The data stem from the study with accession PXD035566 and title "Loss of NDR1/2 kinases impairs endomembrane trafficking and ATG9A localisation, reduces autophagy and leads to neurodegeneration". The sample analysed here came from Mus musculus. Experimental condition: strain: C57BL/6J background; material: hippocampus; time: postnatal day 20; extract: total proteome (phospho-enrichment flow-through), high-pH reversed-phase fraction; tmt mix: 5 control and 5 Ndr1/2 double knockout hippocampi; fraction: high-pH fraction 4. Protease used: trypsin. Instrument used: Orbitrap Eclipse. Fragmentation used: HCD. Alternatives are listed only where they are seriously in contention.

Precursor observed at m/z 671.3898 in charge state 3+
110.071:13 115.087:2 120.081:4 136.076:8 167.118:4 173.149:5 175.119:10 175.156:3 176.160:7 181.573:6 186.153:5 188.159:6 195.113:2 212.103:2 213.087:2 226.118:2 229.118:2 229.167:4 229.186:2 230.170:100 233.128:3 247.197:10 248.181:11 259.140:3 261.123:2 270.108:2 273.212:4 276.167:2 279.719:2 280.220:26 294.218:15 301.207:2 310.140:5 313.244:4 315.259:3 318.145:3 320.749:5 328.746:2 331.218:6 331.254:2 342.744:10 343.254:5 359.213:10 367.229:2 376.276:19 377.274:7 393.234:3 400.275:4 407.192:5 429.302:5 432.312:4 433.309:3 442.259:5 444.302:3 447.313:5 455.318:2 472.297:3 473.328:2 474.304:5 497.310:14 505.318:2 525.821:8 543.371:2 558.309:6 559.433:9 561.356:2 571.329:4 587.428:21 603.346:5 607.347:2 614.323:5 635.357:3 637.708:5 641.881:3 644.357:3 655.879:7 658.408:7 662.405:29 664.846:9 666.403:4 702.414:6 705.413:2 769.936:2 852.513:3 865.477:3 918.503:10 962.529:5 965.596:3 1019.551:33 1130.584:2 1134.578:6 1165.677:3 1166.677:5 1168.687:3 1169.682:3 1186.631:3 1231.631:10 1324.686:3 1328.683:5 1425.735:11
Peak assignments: [(276.167, "y2+ +RT"), (474.304, "y4+ +VV"), (603.346, "y5+ +E"), (702.414, "y6+ +V"), (865.477, "y7+ +Y"), (962.529, "y8+ +P"), (1019.551, "y9+ +G"), (1134.578, "y10+ +D"), (1231.631, "y11+ +P"), (1328.683, "y12+ +P"), (664.846, "y12++"), (1425.735, "y13+ +P"), (587.428, "b1+ +[TMT6plex]-K[TMT6plex]"), (294.218, "b1++"), (342.744, "b2++ +P"), (497.310, "b5++ +PPD"), (525.821, "b6++ +G"), (655.879, "b8++ +PY"), (705.413, "b9++ +V"), (769.936, "b10++ +E"), (259.140, "y2-NH3+"), (559.433, "a1+"), (270.108, "internal PDG"), (310.140, "internal PPD"), (318.145, "internal GPY"), (407.192, "internal PPPD"), (136.076, "immonium Y"), (230.170, "intact tag")]
Proposed sequence: [TMT6plex]-K[TMT6plex]PPPDGPYVEVVRT, 0.99
Molecular formula: C87[13C]8H152N20[15N]2O25 | Calculated mass: 2011.1508 Da | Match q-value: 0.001 | Protein: Glutathione S-transferase A4 (Gsta4, P24472) | Residues: 205-218 | Order not fixed by the main ion series: R13-T14